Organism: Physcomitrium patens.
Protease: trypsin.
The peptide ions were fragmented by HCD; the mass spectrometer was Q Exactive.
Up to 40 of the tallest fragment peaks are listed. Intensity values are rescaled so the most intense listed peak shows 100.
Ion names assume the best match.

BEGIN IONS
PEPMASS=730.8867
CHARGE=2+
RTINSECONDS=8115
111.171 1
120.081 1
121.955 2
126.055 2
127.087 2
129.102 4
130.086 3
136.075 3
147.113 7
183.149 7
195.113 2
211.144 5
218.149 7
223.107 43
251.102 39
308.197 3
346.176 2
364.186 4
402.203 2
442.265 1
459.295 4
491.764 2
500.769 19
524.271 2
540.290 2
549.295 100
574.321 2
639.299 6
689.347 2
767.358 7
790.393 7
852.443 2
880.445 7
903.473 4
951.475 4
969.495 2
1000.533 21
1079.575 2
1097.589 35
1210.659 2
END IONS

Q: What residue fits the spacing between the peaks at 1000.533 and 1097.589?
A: gap=97.056; residue=proline (P); residue mass=97.053

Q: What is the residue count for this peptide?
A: Length: 13 residues.

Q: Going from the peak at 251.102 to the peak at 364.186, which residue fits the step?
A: Observed 113.084, residue mass 113.084, matched to leucine or isoleucine (L/I).

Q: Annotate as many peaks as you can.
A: {"y1 +K": 147.11, "y2 +A": 218.15, "y4 +QI": 459.30, "y5 +D": 574.32, "y6 +D": 689.35, "y7 +T": 790.39, "y8 +L": 903.47, "y9 +P": 1000.53, "y9++": 500.77, "y10 +P": 1097.59, "y10++": 549.30, "y11 +L": 1210.66, "b2 +SY": 251.10, "b3 +L": 364.19, "y1-H2O": 129.10, "y1-NH3": 130.09, "y4-NH3": 442.27, "y9-H2O++": 491.76, "y10-H2O": 1079.58, "b3-H2O": 346.18, "a2": 223.11, "internal LP-CO": 183.15, "internal PP": 195.11, "internal LP": 211.14, "internal LPP": 308.20, "internal PPLTD": 524.27, "internal PPLTDD": 639.30, "immonium Y": 136.08}

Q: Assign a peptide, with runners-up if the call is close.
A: {"SYLPPLTDDQIAK": "near certain, 99%"}

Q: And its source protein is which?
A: Ribulose bisphosphate carboxylase small subunit (Q9SXH1), residues 107 to 119 (shared; other genes: 4).

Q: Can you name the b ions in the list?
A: b2 and b3.

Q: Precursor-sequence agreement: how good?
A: The computed m/z is 730.8852; the error is therefore +2.0 ppm.

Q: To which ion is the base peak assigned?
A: Ion: y10++. m/z: 549.295. Corresponds to the last 10 residues (PPLTDDQIAK), charge 2+.